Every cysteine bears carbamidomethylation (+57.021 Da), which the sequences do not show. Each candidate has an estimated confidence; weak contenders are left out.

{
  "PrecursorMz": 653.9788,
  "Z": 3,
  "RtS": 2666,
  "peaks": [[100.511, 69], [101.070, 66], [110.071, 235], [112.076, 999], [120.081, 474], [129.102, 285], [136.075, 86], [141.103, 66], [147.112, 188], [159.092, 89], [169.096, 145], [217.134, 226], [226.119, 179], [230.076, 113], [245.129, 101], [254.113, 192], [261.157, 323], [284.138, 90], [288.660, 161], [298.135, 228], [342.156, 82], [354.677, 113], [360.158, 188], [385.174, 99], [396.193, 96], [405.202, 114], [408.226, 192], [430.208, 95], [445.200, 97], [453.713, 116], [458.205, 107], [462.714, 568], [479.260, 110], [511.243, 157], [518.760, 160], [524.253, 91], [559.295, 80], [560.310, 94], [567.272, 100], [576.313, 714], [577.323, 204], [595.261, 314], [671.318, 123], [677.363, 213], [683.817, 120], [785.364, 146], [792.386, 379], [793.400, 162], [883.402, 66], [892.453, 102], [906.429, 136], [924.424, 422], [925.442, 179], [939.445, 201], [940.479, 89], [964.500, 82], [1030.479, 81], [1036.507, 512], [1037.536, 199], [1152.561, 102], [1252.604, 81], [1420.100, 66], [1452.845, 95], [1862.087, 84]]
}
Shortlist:
1. [Acetyl]-PNFGHLTDPFDTPAFNK [0.99]
Intensity explained: 77% | Backbone bonds with an ion: 14 of 16 | Residues the ladder does not order: P1-N2, F3-G4
Assignments: 147.11 (y1) | 261.16 (y2) | 408.23 (y3) | 479.26 (y4) | 576.31 (y5) | 288.66 (y5^2) | 677.36 (y6) | 792.39 (y7) | 939.45 (y8) | 1036.51 (y9) | 518.76 (y9^2) | 1252.60 (y11) | 254.11 (b2) | 458.21 (b4) | 595.26 (b5) | 298.14 (b5^2) | 354.68 (b6^2) | 405.20 (b7^2) | 924.42 (b8) | 462.71 (b8^2) | 511.24 (b9^2) | 129.10 (y1-H2O) | 559.30 (y5-NH3) | 567.27 (y10-H2O^2) | 396.19 (b7-H2O^2) | 453.71 (b8-H2O^2) | 683.82 (b12-H2O^2) | 112.08 (a1) | 226.12 (a2) | 430.21 (a4) | 141.10 (int(PA-CO)) | 169.10 (int(PA)) | 217.13 (int(PF-CO)) | 245.13 (int(PF)) | 342.16 (int(FGH)) | 360.16 (int(DPF)) | 385.17 (int(DTPA)) | 110.07 (Imm-H) | 120.08 (Imm-F)

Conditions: The biological source of the sample is Homo sapiens. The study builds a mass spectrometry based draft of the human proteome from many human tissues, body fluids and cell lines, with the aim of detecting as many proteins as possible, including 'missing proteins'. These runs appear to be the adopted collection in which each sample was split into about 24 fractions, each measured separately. Proteins were proteolysed with trypsin. Method used for fragmentation: HCD.